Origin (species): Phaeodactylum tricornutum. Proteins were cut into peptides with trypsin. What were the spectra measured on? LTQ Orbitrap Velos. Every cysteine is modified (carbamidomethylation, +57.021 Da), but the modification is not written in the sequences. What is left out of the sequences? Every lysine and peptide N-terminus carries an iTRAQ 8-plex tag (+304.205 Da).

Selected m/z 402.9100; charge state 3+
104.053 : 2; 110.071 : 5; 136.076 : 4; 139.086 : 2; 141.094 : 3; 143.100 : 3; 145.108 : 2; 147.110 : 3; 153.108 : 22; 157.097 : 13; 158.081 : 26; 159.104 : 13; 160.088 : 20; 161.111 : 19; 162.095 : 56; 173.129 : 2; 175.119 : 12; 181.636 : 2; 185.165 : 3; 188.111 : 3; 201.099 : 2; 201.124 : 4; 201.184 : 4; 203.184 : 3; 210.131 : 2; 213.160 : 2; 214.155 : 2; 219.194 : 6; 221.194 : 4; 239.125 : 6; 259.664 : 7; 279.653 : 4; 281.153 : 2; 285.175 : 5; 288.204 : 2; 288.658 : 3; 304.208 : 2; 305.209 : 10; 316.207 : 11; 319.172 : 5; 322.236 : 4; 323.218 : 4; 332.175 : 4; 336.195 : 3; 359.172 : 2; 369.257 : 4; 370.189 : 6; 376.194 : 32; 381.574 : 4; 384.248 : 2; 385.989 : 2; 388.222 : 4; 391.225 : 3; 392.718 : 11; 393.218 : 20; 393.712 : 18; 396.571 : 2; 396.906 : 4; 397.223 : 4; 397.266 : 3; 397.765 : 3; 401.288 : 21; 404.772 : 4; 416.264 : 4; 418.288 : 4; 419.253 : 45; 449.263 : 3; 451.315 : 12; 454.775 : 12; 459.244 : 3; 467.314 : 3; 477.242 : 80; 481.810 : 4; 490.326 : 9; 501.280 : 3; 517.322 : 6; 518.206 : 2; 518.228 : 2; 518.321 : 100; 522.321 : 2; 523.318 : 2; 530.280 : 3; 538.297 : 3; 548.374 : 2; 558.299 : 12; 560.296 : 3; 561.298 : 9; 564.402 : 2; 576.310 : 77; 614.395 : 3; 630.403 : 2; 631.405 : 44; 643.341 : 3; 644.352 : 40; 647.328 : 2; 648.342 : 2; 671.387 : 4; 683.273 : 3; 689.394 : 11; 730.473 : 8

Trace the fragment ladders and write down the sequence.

The neutral mass is 1205.708 Da for the 3+ precursor at m/z 402.9100.

With water plus a proton (19.018) as the starting point, the y ladder from the C-terminus reads:
y1 175.119: +156.101 = R
y3 319.172: +144.053 = tentatively G + S, order unknown
y4 376.194: +57.022 = G
y5 477.242: +101.048 = T
y6 576.310: +99.068 = V
y7 689.394: +113.084 = L/I
Mass difference, last y ion to MH+: 517.32 = tentatively G + R, or N + V, after taking off the terminal +304.21, order unknown

From the N-terminus, the b series, with one proton (1.007) as its origin:
b1 419.253: +418.246 = N with the terminal +304.21
b2 518.321: +99.068 = V
b3 631.405: +113.084 = L/I
b4 730.473: +99.068 = V

Putting the steps together: NVLVTG{144.053}R. This is not a full sequence. Read L as L or I.

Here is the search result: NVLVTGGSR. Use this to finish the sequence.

144.053: GS, 144.053 by calculation
Whole peptide: calculated 1205.703 Da, measured 1205.708.

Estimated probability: 0.99
Peak identities: 518.321 b2 | 477.242 y5 | 576.310 y6 | 419.253 b1 | 631.405 b3 | 376.194 y4 | 160.088 y3++ | 558.299 y6-H2O | 175.119 y1 | 689.394 y7 | 490.326 a2 | 730.473 b4 | 239.125 y5++ | 319.172 y3 | 396.906 parent-H2O+++ | 671.387 y7-H2O | 279.653 y6-H2O++ | 201.124 internal-VT | 288.658 y6++ | 336.195 y7-H2O++ | 185.165 internal-VL-CO | 213.160 internal-VL | 173.129 internal-VT-CO | 359.172 y4-NH3